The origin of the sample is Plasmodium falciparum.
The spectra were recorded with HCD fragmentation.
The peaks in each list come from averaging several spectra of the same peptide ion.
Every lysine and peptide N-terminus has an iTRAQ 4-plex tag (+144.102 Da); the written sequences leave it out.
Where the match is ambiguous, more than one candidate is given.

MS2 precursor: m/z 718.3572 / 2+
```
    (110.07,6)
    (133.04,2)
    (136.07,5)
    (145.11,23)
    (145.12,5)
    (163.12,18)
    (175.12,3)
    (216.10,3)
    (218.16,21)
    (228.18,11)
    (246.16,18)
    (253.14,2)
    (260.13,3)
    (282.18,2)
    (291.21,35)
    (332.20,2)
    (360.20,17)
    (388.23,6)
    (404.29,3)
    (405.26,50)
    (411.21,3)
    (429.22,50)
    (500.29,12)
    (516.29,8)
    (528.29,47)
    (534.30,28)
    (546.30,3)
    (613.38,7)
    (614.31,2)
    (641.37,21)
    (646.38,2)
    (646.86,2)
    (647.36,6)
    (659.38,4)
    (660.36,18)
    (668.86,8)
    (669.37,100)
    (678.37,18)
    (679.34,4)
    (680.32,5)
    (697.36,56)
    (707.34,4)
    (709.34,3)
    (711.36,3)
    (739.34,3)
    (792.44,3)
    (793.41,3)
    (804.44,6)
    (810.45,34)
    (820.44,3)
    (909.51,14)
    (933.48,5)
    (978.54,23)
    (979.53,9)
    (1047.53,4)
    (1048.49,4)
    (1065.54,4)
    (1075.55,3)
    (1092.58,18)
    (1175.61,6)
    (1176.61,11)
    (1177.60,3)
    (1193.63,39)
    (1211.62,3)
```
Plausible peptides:
  TNS(ph)VIYENK (confidence 0.99)
Mods: phosphorylation on S3 | Theoretical neutral mass: 1434.6999 Da | Intensity explained: 73% | Bonds covered: 8 of 8 | Residues the ladder does not order: none
Matched peaks: precursor-H3PO4++ (669.37) | y4 (697.36) | b3-H3PO4 (429.22) | y2 (405.26) | b4-H3PO4 (528.29) | y1 (291.21) | y5 (810.45) | y3 (534.30) | y7-H3PO4 (978.54) | tag ion (145.11) | a1 (218.16) | b5-H3PO4 (641.37) | y8-H3PO4 (1092.58) | b1 (246.16) | b2 (360.20) | y6 (909.51) | y7-H3PO4 M+1 (979.53) | y3-H2O (516.29) | y2-NH3 (388.23) | b6-H3PO4 (804.44) | b7-H3PO4 (933.48) | immonium Y (136.07) | b8-H3PO4 (1047.53) | y4-H2O (679.34) | y5-H2O (792.44) | b5 (739.34) | a5 (711.36) | y5-NH3 (793.41) | a2 (332.20)